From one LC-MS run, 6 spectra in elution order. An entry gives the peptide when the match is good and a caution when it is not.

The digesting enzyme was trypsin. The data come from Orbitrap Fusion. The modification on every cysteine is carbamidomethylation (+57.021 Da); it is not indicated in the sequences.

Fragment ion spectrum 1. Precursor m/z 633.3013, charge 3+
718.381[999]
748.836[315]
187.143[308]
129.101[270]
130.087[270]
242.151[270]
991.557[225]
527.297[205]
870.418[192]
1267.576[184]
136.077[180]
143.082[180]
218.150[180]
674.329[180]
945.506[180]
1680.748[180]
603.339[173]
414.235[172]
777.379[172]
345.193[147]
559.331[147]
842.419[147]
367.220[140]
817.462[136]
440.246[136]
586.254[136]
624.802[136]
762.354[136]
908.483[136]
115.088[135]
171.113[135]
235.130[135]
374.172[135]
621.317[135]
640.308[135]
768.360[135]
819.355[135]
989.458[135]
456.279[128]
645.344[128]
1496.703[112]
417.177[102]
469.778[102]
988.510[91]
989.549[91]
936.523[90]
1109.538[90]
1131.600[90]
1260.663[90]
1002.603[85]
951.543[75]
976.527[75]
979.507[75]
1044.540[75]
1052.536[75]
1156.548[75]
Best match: GTSVLGLEDGLSEAEALAK with a calcium ion in place of two protons (+37.947 Da); the site is not settled
Probability correct: 0.35
Lower-ranked matches: another sequence or form - 0.65
Assignments: 218.150 = y2 | 640.308 = y6 | 777.379 = y15^2 | 870.418 = y17^2 | 1680.748 = b17 | 129.101 = y1-H2O | 130.087 = y1-NH3 | 768.360 = y15-H2O^2 | 440.246 = b5-H2O

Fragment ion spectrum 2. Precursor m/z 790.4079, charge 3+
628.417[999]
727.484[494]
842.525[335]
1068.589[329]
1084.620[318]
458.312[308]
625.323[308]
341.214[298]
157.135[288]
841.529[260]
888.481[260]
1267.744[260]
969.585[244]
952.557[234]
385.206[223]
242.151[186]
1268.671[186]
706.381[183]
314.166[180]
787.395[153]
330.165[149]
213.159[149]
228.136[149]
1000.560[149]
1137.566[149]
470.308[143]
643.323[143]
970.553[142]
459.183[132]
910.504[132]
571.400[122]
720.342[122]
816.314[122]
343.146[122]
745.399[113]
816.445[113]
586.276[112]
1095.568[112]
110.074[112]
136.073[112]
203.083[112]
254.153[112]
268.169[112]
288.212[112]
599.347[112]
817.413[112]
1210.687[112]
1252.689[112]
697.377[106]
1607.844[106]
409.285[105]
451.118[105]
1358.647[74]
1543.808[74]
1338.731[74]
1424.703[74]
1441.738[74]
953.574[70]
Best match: ALEALTN(+0.98)LTGDNADQNVGIAVLR
Probability correct: 0.85
Lower-ranked matches: ALEALTNLTGDN(+0.98)ADQNVGIAVLR - 0.05
Matched intensity: 45%
Backbone bonds with an ion: 11 of 22
Assignments for the first candidate: 458.312 = y4 | 571.400 = y5 | 628.417 = y6 | 727.484 = y7 | 841.529 = y8 | 969.585 = y9 | 1084.620 = y10 | 1441.738 = y14 | 314.166 = b3 | 385.206 = b4 | 599.347 = b6 | 952.557 = y9-NH3 | 1252.689 = y12-NH3 | 1424.703 = y14-NH3 | 910.504 = b9-H2O | 157.135 = a2 | 213.159 = internal VL | 242.151 = internal GIA | 330.165 = internal LTN(+0.98)

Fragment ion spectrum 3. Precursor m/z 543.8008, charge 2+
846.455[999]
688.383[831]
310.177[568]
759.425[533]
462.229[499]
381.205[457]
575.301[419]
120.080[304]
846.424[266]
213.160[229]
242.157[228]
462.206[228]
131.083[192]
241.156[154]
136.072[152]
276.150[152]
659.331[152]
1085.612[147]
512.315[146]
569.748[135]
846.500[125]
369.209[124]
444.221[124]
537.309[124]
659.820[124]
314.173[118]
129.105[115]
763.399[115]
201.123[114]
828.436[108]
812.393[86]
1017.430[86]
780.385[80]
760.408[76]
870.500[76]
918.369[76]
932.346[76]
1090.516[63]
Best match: VLNAKFHEK with an M+1 precursor
Probability correct: 0.35
Lower-ranked matches: VLN(+0.98)AKFHEK - 0.20; GSRRTAPAVAT - 0.10; another sequence or form - 0.35
Assignments for the first candidate: 276.150 = y2 | 688.383 = y5 | 759.425 = y6 | 213.160 = b2 | 310.177 = b3-NH3 | 1085.612 = precursor | 120.080 = Imm-F

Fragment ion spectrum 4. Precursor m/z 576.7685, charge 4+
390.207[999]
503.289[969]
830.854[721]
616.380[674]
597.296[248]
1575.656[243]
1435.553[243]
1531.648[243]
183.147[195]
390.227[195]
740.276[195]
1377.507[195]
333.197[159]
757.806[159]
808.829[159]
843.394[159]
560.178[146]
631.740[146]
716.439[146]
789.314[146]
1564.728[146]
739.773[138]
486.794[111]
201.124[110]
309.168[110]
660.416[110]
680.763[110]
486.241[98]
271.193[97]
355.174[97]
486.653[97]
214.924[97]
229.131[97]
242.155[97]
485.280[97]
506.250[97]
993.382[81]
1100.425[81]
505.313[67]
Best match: DLLSTYDFPGDDTPIIIGSAR plus a potassium ion in place of a proton (+37.956 Da), site not determined
Probability correct: 0.40
Lower-ranked matches: another sequence or form - 0.60
Assignments: 390.207 = y4 | 503.289 = y5 | 616.380 = y6 | 993.382 = b8 | 1377.507 = b12 | 1575.656 = b14 | 229.131 = y2-NH3 | 485.280 = y5-H2O | 201.124 = internal LS

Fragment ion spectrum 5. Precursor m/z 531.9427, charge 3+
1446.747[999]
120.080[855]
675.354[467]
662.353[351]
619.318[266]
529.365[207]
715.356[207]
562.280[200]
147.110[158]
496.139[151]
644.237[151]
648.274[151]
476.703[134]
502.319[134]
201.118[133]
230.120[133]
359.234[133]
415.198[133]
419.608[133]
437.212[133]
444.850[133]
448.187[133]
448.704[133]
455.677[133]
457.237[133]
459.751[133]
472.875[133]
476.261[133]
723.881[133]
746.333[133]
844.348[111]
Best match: not identified

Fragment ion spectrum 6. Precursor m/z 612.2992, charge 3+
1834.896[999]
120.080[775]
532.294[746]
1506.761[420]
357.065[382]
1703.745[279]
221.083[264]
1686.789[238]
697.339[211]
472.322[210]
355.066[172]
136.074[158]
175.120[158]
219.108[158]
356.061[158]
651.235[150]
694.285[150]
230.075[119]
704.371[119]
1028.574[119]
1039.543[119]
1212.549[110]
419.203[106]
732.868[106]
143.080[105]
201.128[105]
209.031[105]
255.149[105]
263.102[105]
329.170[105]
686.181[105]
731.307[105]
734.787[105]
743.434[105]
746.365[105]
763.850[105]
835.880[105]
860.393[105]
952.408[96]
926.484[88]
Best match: DNVIVDLGNNAEALLAR with a calcium ion in place of two protons (+37.947 Da); the site is not settled
Probability correct: 0.40
Lower-ranked matches: another sequence or form - 0.60
Assignments: 175.120 = y1 | 472.322 = y4 | 743.434 = y7 | 697.339 = y13^2 | 1506.761 = y14 | 230.075 = b2 | 694.285 = b6 | 1834.896 = precursor